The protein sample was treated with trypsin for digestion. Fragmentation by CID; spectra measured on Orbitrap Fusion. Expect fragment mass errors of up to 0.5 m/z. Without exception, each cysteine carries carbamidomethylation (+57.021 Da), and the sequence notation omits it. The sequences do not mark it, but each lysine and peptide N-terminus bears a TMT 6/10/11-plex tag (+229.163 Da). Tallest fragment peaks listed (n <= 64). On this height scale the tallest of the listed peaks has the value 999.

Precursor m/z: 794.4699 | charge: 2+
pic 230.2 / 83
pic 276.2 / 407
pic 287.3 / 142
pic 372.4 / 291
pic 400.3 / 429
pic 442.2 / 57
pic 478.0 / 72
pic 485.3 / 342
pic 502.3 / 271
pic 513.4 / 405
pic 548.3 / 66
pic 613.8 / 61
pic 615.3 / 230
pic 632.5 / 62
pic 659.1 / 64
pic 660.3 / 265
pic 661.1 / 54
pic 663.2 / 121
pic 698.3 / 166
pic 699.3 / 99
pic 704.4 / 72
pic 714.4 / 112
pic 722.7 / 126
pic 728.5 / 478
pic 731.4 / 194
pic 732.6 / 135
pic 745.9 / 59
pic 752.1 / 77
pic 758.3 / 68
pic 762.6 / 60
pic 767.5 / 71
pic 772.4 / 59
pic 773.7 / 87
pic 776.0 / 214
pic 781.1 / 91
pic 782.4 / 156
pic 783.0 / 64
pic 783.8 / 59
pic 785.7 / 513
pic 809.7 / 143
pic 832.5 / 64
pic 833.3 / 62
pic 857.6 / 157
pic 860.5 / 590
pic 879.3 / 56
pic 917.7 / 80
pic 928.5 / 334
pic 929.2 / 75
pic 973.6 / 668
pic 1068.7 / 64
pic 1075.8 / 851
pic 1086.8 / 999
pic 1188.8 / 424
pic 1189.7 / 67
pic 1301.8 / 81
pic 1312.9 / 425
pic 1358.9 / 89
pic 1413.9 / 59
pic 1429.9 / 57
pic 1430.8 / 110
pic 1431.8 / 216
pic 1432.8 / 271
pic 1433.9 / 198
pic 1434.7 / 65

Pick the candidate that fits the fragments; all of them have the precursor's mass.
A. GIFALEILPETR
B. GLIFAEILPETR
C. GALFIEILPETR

Choice B (GLIFAEILPETR).

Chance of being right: 99%
Ion assignments:
276.2,y2
287.3,b1
372.4,a2
400.3,b2
485.3,a3
502.3,y4
513.4,b3
615.3,y5
632.5,a4
660.3,b4
728.5,y6
731.4,b5
785.7,parent-H2O²⁺
832.5,a6
857.6,y7
860.5,b6
928.5,y8
973.6,b7
1068.7,b8-H2O
1075.8,y9
1086.8,b8
1188.8,y10
1189.7,y10 13C
1301.8,y11
1312.9,b10
1413.9,b11